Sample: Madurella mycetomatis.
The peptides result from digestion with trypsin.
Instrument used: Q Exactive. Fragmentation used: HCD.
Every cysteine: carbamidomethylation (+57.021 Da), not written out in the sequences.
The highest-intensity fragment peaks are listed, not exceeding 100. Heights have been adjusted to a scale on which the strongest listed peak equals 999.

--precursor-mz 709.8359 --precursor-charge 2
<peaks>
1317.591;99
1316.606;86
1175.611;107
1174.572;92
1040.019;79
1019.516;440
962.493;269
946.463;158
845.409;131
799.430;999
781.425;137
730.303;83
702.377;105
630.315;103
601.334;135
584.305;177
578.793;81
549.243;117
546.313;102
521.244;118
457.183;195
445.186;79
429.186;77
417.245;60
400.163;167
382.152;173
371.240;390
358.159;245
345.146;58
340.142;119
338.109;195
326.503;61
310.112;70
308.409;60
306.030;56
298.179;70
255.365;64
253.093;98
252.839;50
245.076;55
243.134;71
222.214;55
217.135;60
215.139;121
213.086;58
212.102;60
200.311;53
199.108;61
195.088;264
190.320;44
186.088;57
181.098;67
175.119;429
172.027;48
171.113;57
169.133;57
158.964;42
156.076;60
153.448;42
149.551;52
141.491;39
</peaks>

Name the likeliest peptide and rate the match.
#1 FDHGYPTPSLER (99%)

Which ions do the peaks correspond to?
ion	m/z
internal-PT-CO	171.113
y1	175.119
internal-PT-H2O	181.098
internal-HG	195.088
internal-PT	199.108
internal-LE-CO	215.139
internal-LE	243.134
internal-DH	253.093
internal-DHG	310.112
b3-H2O	382.152
b3	400.163
y3	417.245
a4	429.186
b4	457.183
y10 2+	578.793
y5-NH3	584.305
y5	601.334
y6	702.377
y7-H2O	781.425
y7	799.430
y8	962.493
y9	1019.516

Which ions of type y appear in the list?
y1, y3, y5, y6, y7, y8, y9 and y10.

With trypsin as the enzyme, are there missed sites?
No site was missed.

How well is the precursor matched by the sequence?
The expected m/z is 709.8386, making the error -3.8 ppm.